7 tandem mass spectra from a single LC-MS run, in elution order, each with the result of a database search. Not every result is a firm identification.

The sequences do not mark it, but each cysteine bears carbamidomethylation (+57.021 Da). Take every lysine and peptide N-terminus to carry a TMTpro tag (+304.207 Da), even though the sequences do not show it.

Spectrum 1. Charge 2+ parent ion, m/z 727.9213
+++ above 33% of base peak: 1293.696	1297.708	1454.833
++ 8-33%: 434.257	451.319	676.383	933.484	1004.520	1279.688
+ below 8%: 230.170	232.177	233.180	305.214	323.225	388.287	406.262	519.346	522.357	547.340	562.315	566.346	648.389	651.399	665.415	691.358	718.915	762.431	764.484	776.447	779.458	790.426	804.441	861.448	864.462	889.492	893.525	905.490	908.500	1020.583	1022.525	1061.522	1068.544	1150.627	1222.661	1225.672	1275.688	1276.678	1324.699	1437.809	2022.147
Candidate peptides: {"ELEQEAK": "strong"}
Mods: only the fixed ones
Calculated monoisotopic mass: 1453.8274 Da
Observed mass: 1453.828 Da
Annotated peaks: 451.319 [y1 +K], 522.357 [y2 +A], 651.399 [y3 +E], 779.458 [y4 +Q], 908.500 [y5 +E], 434.257 [b1 +E], 547.340 [b2 +L], 676.383 [b3 +E], 804.441 [b4 +Q], 933.484 [b5 +E], 1004.520 [b6 +A], 762.431 [y4-NH3], 406.262 [a1], 519.346 [a2], 648.389 [a3], 776.447 [a4], 905.490 [a5], 718.915 [precursor-H2O++], 1454.833 [precursor], 305.214 [whole tag]

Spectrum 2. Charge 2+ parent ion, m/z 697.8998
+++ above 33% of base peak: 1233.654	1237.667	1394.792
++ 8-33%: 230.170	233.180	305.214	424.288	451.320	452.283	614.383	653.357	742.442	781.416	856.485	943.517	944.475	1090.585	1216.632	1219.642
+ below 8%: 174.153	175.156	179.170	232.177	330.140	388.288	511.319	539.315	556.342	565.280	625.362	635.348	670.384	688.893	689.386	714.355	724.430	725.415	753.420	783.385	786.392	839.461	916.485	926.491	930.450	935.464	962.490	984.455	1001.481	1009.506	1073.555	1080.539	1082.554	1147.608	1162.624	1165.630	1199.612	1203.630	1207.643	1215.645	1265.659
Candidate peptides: none found
Observed mass: 1393.785 Da

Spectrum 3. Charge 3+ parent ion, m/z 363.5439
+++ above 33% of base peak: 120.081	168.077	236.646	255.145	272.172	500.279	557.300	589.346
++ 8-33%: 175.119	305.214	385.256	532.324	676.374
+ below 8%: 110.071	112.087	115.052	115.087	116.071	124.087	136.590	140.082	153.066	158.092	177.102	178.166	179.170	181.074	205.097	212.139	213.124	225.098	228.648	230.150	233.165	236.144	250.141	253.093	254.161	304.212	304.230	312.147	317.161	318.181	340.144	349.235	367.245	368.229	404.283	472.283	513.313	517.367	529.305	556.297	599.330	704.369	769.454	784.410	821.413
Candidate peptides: none found
Observed mass: 1087.610 Da

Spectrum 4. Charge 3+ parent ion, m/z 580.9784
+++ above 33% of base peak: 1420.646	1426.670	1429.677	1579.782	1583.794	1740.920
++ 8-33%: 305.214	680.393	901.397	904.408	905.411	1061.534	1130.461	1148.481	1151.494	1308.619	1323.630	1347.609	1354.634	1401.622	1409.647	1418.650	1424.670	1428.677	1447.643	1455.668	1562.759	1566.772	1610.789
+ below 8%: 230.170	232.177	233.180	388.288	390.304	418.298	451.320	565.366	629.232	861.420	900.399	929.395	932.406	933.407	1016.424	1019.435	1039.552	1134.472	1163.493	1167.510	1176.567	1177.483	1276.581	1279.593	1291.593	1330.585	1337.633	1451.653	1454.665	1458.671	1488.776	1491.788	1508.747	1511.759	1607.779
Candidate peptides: no reliable match
Observed mass: 1739.913 Da

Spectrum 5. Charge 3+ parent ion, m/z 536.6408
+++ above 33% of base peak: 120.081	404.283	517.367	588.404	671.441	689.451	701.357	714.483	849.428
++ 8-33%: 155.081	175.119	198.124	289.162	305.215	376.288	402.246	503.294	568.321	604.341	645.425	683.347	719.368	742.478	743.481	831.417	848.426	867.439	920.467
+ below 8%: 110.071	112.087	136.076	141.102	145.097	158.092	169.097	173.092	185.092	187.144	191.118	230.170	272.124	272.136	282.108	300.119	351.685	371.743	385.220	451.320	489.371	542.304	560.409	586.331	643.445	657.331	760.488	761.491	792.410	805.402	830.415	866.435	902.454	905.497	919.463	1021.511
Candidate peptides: not identified
Observed mass: 1606.901 Da

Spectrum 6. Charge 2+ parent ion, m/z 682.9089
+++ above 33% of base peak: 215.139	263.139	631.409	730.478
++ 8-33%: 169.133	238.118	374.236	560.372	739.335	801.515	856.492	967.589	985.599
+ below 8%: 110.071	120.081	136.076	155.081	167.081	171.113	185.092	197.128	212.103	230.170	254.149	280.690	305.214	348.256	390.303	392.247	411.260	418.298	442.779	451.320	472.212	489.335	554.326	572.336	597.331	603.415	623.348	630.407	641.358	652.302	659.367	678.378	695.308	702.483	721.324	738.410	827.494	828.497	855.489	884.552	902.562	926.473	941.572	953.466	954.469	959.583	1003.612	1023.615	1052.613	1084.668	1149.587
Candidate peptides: unidentified
Observed mass: 1363.803 Da

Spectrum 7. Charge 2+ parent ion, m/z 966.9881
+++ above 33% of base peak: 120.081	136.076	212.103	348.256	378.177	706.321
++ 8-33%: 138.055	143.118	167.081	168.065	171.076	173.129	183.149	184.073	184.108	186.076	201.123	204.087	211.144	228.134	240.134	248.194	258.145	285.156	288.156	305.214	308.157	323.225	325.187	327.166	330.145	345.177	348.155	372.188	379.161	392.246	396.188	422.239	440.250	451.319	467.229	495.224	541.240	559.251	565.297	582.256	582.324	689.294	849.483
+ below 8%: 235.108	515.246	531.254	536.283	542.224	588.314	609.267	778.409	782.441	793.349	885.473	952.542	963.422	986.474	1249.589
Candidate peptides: no confident match
Observed mass: 1931.962 Da

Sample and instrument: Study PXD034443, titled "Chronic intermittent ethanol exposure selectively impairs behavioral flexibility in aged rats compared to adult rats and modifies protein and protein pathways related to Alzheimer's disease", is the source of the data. Biological source: Rattus norvegicus. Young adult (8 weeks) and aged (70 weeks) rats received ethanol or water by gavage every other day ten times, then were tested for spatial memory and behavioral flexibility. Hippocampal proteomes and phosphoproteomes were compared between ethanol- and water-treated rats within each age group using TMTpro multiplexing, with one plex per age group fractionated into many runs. The sample: material: hippocampus; time: aged (70 weeks old at start); tmt mix: ethanol gavage and water gavage rats; fraction: 14. Proteolytic enzyme: trypsin. The experiment used Q Exactive HF as its mass spectrometer.